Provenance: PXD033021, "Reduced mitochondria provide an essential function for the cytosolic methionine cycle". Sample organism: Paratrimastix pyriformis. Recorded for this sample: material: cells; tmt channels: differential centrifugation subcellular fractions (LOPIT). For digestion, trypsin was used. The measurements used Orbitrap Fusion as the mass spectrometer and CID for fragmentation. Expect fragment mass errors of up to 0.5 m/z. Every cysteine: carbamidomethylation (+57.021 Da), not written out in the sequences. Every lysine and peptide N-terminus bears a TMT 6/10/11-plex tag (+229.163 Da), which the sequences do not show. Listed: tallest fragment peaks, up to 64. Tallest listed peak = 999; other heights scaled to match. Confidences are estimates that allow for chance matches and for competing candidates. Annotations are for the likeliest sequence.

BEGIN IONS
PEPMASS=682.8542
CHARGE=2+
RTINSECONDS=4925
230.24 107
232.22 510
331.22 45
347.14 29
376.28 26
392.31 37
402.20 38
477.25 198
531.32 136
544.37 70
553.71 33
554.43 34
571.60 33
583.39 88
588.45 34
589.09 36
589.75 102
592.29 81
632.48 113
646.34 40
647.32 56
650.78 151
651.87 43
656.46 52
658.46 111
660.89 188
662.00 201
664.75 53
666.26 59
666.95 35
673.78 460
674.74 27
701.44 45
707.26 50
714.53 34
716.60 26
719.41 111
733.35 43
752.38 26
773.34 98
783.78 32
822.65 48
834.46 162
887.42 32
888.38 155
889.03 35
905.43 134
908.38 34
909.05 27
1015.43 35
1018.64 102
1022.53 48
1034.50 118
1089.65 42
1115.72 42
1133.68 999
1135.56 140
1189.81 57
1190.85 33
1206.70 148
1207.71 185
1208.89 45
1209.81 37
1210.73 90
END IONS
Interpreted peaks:
mz,ion
232.22,y2 +GR
347.14,y3 +D
646.34,y5 +WL
733.35,y6 +S
834.46,y7 +T
1034.50,y9 +AE
331.22,b1 +T
402.20,b2 +A
531.32,b3 +E
632.48,b4 +T
719.41,b5 +S
905.43,b6 +W
1018.64,b7 +L
1133.68,b8 +D
701.44,b5-H2O
887.42,b6-H2O
1115.72,b8-H2O
673.78,precursor-H2O²⁺
Best match: TAETSWLDGR, probability 0.99
PTMs: only the fixed ones
Chemical formula: C56[13C]4H94N15[15N]O20
Mass error: +0.3 ppm
Share of listed intensity explained: 49%
Bonds covered: 8 of 9
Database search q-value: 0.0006
Protein: Peptidyl-prolyl cis-trans isomerase (PAPYR_2271, A0ABQ8US09)
Protein positions: 161-170
Observed mass: 1363.694 Da
Stretches of unproven order: G9-R10